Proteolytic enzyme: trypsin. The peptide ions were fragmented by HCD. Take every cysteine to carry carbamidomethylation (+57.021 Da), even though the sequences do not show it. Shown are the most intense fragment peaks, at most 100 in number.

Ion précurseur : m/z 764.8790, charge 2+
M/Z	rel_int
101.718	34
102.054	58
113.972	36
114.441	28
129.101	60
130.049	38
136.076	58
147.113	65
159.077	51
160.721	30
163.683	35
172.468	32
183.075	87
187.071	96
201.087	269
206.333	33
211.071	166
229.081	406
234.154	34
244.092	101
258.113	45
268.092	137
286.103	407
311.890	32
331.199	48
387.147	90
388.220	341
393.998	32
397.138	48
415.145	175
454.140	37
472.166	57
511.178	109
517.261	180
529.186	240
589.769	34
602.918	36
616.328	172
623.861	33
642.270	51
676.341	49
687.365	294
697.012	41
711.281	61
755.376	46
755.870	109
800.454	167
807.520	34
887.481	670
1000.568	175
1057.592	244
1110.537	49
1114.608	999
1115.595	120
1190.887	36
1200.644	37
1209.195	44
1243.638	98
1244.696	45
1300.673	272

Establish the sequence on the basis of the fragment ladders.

Precursor neutral mass is 1527.743 Da (m/z 764.8790, charge state 2+).

In the y series, reading runs from the C-terminus and begins at water plus a proton (19.018):
y1 147.113: +128.095 = K
y3 331.199: +184.086 = a gap (could be P + S, in either order)
y4 388.220: +57.021 = G
y5 517.261: +129.041 = E
y6 616.328: +99.067 = V
y7 687.365: +71.037 = A
y8 800.454: +113.089 = L/I
y9 887.481: +87.027 = S
y10 1000.568: +113.087 = L/I
y11 1057.592: +57.024 = G
y12 1114.608: +57.016 = G
y ion 1300.673: +186.065 = a gap (could be W, or A + D, or E + G, in either order)
Interval from the last y ion to the full peptide (MH+): 228.08 = a gap (could be M + P, or N + N, in either order)

Reading the b ions from the N-terminus, with a proton (1.007) as the start:
b2 229.081: +228.074 = a gap (could be M + P, or N + N, in either order)
b3 286.103: +57.022 = G
b4 415.145: +129.042 = E
b5 472.166: +57.021 = G
b6 529.186: +57.020 = G
b7 642.270: +113.084 = L/I

Combined: {228.074}GEGGLSLAVEG{184.086}K. These steps give only the mass of each gap. Any L could be I.

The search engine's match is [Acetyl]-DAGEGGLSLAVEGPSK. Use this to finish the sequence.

228.074: [Acetyl]-DA, 228.075 by calculation
184.086: PS, 184.085 by calculation
Whole peptide: calculated 1527.742 Da, measured 1527.743.

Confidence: high, 99%
Fragment assignments:
147.113  y1 +K
331.199  y3 +PS
388.220  y4 +G
517.261  y5 +E
616.328  y6 +V
687.365  y7 +A
800.454  y8 +L
887.481  y9 +S
1000.568  y10 +L
1057.592  y11 +G
1114.608  y12 +G
1300.673  y14 +GE
229.081  b2 +[Acetyl]-DA
286.103  b3 +G
415.145  b4 +E
472.166  b5 +G
529.186  b6 +G
642.270  b7 +L
129.101  y1-H2O
211.071  b2-H2O
268.092  b3-H2O
397.138  b4-H2O
511.178  b6-H2O
130.049  a1
201.087  a2
755.870  prec-H2O²⁺
159.077  GE-CO internal
187.071  GE internal
244.092  GEG internal
102.054  imm E